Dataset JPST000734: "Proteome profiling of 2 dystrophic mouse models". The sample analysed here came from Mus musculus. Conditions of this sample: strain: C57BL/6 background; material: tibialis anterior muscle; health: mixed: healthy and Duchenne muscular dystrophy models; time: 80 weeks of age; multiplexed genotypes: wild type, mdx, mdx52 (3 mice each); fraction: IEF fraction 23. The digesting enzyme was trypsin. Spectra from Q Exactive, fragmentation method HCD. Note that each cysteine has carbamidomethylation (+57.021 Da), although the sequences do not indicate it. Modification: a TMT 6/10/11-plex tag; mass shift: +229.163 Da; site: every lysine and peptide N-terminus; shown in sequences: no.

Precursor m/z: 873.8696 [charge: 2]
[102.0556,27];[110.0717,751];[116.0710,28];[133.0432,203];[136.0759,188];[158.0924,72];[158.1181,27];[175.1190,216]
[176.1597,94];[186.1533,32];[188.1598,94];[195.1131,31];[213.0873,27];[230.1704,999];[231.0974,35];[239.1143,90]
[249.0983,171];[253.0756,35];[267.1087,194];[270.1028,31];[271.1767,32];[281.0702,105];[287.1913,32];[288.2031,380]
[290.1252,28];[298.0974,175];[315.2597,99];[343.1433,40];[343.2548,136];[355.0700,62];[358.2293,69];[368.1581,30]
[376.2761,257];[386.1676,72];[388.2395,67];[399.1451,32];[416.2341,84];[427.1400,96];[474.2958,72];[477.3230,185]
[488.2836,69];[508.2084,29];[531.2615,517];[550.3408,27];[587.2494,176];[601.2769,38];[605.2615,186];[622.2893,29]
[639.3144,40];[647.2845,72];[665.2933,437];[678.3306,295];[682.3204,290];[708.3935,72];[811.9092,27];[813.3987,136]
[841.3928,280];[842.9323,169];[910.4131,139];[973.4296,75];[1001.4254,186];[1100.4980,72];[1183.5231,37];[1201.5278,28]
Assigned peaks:
386.17 → y3 +HET
287.19 → b1 +G
416.23 → b2 +E
531.26 → b3 +D
678.33 → b4 +F
841.39 → b5 +Y
1001.43 → b6 +C
1100.50 → b7 +V
102.06 → y1-H2O
231.10 → y2-H2O
368.16 → y3-H2O
1183.52 → b8-H2O
388.24 → a2
813.40 → a5
973.43 → a6
399.15 → internal TCH
427.14 → internal CHE
110.07 → H immonium
133.04 → C(cam) immonium
136.08 → Y immonium
230.17 → whole tag
Match: GEDFYCVTCHET
ID confidence: firm
Other possibilities: none in contention
PTMs: only the fixed ones | Monoisotopic mass: 1745.7228 Da | Organism: Mus musculus | Observed mass: 1745.725 Da | Stretches of unproven order: T8-C9, H10-T12